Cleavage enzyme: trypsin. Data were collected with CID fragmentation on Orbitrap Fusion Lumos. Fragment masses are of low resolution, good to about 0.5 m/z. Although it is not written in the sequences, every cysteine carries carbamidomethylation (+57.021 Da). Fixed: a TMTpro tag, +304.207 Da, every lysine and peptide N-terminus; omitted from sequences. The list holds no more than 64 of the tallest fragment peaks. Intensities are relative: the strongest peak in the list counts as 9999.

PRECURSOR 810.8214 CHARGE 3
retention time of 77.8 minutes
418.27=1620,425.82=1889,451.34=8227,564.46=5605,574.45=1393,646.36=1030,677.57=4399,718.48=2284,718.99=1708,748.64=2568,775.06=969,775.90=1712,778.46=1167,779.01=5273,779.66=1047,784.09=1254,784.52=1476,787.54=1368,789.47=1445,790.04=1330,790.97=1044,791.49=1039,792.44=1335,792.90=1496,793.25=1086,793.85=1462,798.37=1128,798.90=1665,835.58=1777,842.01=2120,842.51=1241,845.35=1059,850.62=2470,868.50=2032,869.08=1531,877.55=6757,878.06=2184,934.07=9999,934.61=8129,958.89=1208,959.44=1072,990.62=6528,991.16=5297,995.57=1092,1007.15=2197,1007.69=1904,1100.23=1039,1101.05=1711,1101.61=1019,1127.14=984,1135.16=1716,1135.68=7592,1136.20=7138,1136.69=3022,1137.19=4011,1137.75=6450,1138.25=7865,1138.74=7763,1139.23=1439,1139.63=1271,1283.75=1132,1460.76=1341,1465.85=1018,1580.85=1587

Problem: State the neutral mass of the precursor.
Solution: Take the m/z, subtract 1.00728, multiply what remains by 3, and you get 2429.442 Da.

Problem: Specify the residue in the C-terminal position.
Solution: Lysine (K)

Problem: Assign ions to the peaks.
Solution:
b1	418.27
b2++	425.82
y1	451.34
y2	564.46
b5++	574.45
b7++	646.36
y3	677.57
b9++	718.48
y4	748.64
b10-H2O++	789.47
b10++	798.90
y5	835.58
b11++	842.01
b2	850.62
b12-H2O++	868.50
b12++	877.55
b13++	934.07
b14++	990.62
y6	995.57
y14++	1007.15
y10	1283.75
y12-H2O	1465.85
y13	1580.85

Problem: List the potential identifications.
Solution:
1. IKPSLGSGSCSALIK 0.99

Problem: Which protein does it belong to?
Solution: Putative phospholipase B-like 2 (PLBD2, Q8NHP8), residues 235 to 249.